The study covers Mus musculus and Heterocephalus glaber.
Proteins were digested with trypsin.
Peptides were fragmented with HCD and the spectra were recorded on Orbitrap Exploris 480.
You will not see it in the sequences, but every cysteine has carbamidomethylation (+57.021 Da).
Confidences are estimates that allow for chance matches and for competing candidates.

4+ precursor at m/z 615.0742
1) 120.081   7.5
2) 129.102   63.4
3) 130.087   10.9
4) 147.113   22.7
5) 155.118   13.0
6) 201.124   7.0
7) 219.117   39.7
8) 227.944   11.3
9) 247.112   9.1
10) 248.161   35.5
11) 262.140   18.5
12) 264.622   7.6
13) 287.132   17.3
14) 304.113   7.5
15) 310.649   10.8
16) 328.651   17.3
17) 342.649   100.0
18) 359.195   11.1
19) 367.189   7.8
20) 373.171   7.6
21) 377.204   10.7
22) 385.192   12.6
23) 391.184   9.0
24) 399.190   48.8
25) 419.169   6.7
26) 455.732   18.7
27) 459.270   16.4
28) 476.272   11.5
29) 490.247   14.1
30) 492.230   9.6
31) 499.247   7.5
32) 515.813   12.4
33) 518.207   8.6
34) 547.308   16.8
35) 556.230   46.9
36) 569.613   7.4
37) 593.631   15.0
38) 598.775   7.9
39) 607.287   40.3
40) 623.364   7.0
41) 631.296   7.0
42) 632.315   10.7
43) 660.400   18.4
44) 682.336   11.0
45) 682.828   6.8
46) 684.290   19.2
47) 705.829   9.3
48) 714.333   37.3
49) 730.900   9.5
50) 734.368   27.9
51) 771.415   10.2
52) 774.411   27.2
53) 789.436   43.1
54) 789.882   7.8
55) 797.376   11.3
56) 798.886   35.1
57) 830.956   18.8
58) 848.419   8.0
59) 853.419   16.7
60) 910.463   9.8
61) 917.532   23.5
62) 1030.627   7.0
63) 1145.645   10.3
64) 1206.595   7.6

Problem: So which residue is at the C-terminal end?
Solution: Lysine (K)

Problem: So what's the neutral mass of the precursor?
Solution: Neutral mass = 4 × (m/z − 1.00728) = 2456.268 Da.

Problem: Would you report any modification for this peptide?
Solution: Yep: oxidation on M1.

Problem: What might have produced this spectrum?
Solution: M[+15.9949]RDHQLLSTDVDIKELAVETK
Match confidence: confident, 99%
Not ruled out: none close

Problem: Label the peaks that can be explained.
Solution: 129.102 y_1-18, 130.087 y_1-17, 147.113 y_1, 201.124 internal LS, 248.161 y_2, 304.113 internal STD, 342.649 b_5^2, 359.195 y_3-18, 377.204 y_3, 399.190 b_6^2, 419.169 b_3, 455.732 b_7^2, 459.270 y_8^2, 476.272 y_4, 490.247 b_8-18^2, 492.230 b_4-64, 499.247 b_8^2, 515.813 y_9^2, 547.308 y_5, 556.230 b_4, 598.775 b_10-17^2, 607.287 b_10^2, 660.400 y_6, 684.290 b_5, 705.829 b_12-17^2, 714.333 b_12^2, 730.900 y_13^2, 774.411 y_14^2, 789.436 y_7, 797.376 b_6, 830.956 y_15^2, 910.463 b_7, 917.532 y_8, 1030.627 y_9, 1145.645 y_10

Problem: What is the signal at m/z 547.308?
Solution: The ion at m/z 547.308 is y_5, corresponding to the last 5 residues (AVETK), charge 1+.

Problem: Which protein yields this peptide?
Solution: Vesicle-fusing ATPase (Nsf, A0AAX6QAF3, Heterocephalus glaber), residues 414 to 434 (other genes whose proteins hold it: 1).

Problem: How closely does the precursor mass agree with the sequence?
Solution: The theoretical value, m/z 615.0718, yields a relative error of +3.9 ppm.